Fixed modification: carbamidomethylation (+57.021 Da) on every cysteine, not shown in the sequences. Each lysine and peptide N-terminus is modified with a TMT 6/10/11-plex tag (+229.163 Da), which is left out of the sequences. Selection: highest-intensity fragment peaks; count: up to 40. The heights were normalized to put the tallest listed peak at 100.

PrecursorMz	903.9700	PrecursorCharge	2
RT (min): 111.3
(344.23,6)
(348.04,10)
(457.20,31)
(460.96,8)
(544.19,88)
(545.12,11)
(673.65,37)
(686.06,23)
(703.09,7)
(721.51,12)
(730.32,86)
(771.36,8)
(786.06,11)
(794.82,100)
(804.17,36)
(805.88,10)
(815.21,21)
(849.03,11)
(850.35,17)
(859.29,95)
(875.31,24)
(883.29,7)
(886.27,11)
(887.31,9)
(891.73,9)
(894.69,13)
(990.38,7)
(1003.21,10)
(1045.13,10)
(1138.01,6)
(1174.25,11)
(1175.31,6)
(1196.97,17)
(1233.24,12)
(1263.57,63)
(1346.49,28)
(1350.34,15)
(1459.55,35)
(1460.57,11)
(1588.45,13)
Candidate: NLSPYVSNELLEEA (confident, 99%)
Modified residues: only the fixed ones; Error: +0.2 ppm; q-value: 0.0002; Measured neutral mass: 1805.925 Da; Residues whose order the peaks leave open: P4-Y5, V6-S7, E13-A14
Fragment matches: 344.23 -> b1; 348.04 -> y3; 457.20 -> b2; 460.96 -> y4; 544.19 -> b3; 545.12 -> b3 isotope; 686.06 -> y6-17; 703.09 -> y6; 786.06 -> b5-18; 804.17 -> b5; 875.31 -> a6; 886.27 -> b6-17; 894.69 -> p-18^2; 990.38 -> b7; 1003.21 -> y9; 1233.24 -> b9; 1263.57 -> y11; 1346.49 -> b10; 1350.34 -> y12; 1459.55 -> b11; 1460.57 -> b11 isotope; 1588.45 -> b12

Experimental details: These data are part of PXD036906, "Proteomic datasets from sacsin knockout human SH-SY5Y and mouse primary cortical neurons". The analysed material came from Mus musculus. Proteins were proteolysed with trypsin. Note that fragmentation was by CID. Fragment masses are of low resolution, good to about 0.5 m/z.